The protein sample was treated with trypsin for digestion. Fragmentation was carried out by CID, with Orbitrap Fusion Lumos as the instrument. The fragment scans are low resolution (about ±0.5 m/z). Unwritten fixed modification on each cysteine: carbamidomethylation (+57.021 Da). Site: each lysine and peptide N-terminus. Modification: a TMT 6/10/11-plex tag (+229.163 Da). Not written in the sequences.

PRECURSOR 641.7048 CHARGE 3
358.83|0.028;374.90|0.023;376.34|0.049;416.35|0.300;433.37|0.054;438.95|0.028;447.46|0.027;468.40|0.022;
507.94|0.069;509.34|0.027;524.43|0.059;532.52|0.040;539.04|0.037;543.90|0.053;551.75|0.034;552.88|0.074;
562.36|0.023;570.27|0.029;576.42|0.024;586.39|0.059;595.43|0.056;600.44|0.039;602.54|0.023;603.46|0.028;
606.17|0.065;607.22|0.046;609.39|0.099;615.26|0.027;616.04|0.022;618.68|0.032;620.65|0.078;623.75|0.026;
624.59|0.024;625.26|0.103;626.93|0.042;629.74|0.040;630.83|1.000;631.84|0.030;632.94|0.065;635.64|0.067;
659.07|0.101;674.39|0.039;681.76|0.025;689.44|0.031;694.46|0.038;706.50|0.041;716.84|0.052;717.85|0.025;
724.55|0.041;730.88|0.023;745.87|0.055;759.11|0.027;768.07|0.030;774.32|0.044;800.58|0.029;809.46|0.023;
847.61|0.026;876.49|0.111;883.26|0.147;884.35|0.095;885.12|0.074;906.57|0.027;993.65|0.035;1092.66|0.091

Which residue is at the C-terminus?
R = arginine.

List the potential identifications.
KEDVSSIVMSTLR (confidence 99%)

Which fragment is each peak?
706.50 y(6)
906.57 y(8)
993.65 y(9)
1092.66 y(10)
416.35 b(3)²⁺
609.39 b(7)²⁺
659.07 b(8)²⁺

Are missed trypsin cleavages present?
Total missed: 1 (after K1).

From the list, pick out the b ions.
b3, b7 and b8.